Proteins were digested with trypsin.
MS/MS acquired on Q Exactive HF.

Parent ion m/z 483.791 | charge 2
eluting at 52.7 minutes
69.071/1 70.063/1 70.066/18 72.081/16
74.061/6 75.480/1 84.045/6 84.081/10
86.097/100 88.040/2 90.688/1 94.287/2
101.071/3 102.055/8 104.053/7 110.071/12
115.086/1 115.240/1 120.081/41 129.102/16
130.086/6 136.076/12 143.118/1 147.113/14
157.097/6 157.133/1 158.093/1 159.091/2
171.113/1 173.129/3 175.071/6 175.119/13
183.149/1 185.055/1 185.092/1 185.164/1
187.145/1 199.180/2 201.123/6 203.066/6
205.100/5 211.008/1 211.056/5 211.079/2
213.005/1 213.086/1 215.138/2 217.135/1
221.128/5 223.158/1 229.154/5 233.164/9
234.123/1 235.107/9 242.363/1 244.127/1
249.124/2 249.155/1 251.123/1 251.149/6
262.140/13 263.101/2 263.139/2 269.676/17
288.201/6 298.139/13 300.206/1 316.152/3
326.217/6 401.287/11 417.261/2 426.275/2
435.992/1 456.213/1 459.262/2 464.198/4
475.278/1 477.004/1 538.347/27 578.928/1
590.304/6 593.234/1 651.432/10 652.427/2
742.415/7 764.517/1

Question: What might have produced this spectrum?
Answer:
* DSLIHILR	99%

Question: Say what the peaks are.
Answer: imm L/I = 86.097, a1 = 88.040, imm H = 110.071, y1-NH3 = 158.093, int SL-CO = 173.129, a2 = 175.071, y1 = 175.119, b2-H2O = 185.055, int SL = 201.123, b2 = 203.066, int IH = 251.149, y4^2+ = 269.676, y2 = 288.201, b3-H2O = 298.139, b3 = 316.152, y5^2+ = 326.217, y3 = 401.287, y7^2+ = 426.275, p-NH3^2+ = 475.278, y4 = 538.347, y5 = 651.432, y6 = 764.517

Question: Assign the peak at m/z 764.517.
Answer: What appears at m/z 764.517 is y6, namely the last 6 residues (LIHILR), charge 1+.

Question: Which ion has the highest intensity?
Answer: For m/z 86.097, the assignment is imm L/I: the immonium ion of leucine or isoleucine.

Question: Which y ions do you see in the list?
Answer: y1, y2, y3, y4, y5, y6 and y7.